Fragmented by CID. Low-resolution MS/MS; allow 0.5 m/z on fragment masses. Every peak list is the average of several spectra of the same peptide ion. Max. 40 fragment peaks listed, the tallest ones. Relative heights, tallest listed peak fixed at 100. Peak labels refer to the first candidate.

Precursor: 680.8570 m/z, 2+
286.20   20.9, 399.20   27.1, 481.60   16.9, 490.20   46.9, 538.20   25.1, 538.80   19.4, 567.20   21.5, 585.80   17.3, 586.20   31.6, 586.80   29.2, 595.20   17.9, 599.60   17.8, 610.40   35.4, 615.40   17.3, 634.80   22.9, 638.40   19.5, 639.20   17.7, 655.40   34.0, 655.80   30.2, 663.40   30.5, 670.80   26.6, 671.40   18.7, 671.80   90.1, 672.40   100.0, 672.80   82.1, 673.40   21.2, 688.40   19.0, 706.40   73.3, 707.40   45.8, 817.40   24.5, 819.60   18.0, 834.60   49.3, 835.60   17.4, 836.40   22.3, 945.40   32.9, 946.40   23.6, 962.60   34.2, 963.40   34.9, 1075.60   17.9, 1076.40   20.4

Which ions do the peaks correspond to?
490.20,y4+
706.40,y6+ +SE
834.60,y7+ +Q
962.60,y8+ +Q
1075.60,y9+ +L
595.20,y10++ +L
286.20,b3+ +TAL
399.20,b4+ +L
655.40,b6+ +QQ
688.40,y6-H2O+
817.40,y7-NH3+
638.40,b6-NH3+
671.80,precursor-H2O++
835.60,y7+ 13C

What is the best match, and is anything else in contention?
TALLQQSENQTK
ID confidence: very high